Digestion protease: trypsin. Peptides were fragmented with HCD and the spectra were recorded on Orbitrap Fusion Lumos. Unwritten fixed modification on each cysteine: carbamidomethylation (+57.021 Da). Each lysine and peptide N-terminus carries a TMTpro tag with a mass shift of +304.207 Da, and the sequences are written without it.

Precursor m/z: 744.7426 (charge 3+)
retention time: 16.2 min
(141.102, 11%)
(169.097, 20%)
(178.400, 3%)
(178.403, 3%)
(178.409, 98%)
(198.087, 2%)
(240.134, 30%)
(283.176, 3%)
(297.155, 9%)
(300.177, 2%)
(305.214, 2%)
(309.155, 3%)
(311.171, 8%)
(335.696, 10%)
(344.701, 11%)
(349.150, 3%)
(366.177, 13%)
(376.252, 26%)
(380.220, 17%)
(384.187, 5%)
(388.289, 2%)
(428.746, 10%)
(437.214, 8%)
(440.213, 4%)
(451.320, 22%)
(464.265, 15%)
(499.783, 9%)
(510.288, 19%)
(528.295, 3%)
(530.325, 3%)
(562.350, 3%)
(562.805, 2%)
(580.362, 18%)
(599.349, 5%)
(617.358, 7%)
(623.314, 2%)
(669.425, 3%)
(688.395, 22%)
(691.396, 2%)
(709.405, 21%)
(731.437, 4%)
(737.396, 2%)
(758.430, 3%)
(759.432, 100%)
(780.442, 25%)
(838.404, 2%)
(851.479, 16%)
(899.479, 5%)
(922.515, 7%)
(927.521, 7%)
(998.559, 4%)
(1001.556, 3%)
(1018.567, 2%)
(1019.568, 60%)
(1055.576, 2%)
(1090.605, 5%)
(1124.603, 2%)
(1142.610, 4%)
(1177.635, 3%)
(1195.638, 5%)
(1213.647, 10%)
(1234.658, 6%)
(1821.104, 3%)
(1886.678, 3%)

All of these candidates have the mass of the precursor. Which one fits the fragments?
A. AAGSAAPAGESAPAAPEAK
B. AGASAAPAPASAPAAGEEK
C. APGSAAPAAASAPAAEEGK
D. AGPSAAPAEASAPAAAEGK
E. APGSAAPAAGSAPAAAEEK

E

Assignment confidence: 0.99
What each peak is: 759.432 (b6+), 1019.568 (y7+), 240.134 (int(AAP)), 376.252 (b1+), 780.442 (y4+), 451.320 (y1+), 688.395 (b5+), 709.405 (y3+), 169.097 (int(AP)), 510.288 (y7++), 580.362 (y2+), 851.479 (y5+), 141.102 (int(AP-CO)), 1213.647 (b12+), 297.155 (int(PAAG)), 311.171 (int(AAPA)), 927.521 (b8+), 617.358 (b4+), 922.515 (y6+), 1234.658 (y10+), 1195.638 (b12-H2O+), 599.349 (b4-H2O+), 384.187 (int(PGSAA)), 1090.605 (y8+), 1142.610 (b11+), 440.213 (int(PAAAE)), 998.559 (b9+), 731.437 (a6+), 1177.635 (y9+), 1001.556 (y7-H2O+), 562.350 (y2-H2O+), 530.325 (b3+), 1055.576 (b10+), 691.396 (y3-H2O+), 737.396 (y13++), 305.214 (intact tag), 1124.603 (b11-H2O+)